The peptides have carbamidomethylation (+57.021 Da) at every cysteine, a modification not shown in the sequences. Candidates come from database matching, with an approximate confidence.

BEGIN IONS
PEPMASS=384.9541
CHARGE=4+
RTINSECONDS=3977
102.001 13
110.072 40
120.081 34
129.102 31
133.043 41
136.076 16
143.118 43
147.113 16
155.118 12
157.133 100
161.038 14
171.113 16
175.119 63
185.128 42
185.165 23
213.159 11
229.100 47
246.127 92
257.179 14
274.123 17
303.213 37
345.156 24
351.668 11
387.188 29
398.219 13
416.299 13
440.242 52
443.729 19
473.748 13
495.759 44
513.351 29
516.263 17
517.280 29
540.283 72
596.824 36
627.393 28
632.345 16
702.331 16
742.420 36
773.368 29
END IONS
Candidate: CLALAT[Formyl]HDNPLKR - 90%
Modified residues: formylation on T6; Formula: C65H109N21O20S; Mass error: -0.4 ppm; Intensity explained: 65%; Measured neutral mass: 1535.787 Da; Order taken from the database: C1-L2, A5-T6
Fragment assignments: 110.072 -> imm. H, 133.043 -> a1+, 157.133 -> internal LA-CO, 175.119 -> y1+, 185.128 -> internal LA, 246.127 -> a2+, 257.179 -> y4++, 274.123 -> b2+, 303.213 -> y2+, 345.156 -> b3+, 398.219 -> y10+++, 416.299 -> y3+, 440.242 -> y7++, 495.759 -> y8-H2O++, 513.351 -> y4+, 540.283 -> y9++, 596.824 -> y10++, 627.393 -> y5+, 632.345 -> y11++, 742.420 -> y6+

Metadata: The origin of the sample is Mus musculus. Conditions of this sample: genotype: wild type; material: heart; extract: integral membrane fraction (carbonate-extracted); time: adult. Proteins were proteolysed with trypsin.